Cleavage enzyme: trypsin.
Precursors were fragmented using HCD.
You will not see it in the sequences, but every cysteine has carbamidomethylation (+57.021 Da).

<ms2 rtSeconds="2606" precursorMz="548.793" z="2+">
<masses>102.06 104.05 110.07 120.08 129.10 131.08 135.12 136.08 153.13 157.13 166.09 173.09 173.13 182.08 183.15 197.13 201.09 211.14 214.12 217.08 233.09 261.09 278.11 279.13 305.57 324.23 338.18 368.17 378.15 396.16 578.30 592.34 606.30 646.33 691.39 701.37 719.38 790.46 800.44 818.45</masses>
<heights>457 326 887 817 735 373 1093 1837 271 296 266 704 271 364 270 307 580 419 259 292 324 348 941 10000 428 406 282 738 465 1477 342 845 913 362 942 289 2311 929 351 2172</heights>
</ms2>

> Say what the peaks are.
- 110.07: H immonium
- 136.08: Y immonium
- 182.08: y1
- 183.15: int(PL-CO)
- 197.13: int(VP)
- 211.14: int(PL)
- 279.13: y2
- 324.23: int(PLL)
- 368.17: a5
- 378.15: b5-H2O
- 396.16: b5
- 578.30: a7
- 606.30: b7
- 691.39: a8
- 701.37: b8-H2O
- 719.38: b8
- 790.46: a9
- 800.44: b9-H2O
- 818.45: b9

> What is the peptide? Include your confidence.
GGGSHPLLVPY
Confidence: 0.99

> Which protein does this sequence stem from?
Ryanodine receptor 1 (Ryr1, E9PZQ0), residues 2899 to 2909 (not unique: other genes encoding it, 1).

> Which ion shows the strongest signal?
m/z 279.13 = y2; the last 2 residues (PY), charge 1+.